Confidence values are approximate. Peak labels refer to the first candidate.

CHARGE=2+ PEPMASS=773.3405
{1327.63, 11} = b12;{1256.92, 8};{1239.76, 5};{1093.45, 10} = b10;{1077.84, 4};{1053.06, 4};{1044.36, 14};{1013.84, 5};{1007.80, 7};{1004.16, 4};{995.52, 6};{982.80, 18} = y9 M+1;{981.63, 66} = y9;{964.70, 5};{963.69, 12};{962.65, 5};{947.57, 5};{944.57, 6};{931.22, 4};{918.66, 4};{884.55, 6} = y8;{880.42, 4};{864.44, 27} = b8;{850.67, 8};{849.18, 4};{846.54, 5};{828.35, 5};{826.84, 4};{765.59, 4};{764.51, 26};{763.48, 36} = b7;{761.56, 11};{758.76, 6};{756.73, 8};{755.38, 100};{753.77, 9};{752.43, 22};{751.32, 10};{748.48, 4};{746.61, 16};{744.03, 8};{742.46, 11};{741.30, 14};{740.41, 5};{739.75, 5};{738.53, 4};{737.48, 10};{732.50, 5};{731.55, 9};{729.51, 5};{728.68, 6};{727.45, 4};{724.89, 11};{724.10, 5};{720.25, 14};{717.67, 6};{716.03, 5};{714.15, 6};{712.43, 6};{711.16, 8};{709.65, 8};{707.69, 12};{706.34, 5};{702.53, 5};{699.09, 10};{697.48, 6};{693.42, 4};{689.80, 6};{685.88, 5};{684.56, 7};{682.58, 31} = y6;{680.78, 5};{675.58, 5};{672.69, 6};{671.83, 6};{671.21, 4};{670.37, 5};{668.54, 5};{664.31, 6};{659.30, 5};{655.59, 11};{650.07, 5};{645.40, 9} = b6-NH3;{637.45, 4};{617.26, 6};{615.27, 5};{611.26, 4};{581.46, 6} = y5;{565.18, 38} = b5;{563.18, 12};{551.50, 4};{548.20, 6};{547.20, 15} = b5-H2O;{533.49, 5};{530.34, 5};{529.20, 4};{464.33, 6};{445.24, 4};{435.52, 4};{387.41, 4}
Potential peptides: {"STM(ox)DNPTTTQYASL": "99%"}
PTMs: oxidation on M3
Calculated monoisotopic mass: 1544.6665 Da
Intensity explained: 28%
Bonds covered: 7 of 13
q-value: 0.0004
Protein match: Dynein light chain roadblock-type 1 (DYNLRB1, Q9NP97)
Location: 32-45
Protein's organism: Homo sapiens
Precursor neutral mass: 1544.666 Da
Termini: one end was not made by the enzyme

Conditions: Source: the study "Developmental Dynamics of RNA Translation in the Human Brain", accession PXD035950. The sample derives from Homo sapiens. The peptides result from digestion with trypsin. Fragmentation by CID; spectra measured on LTQ Orbitrap Velos. Expect fragment mass errors of up to 0.5 m/z.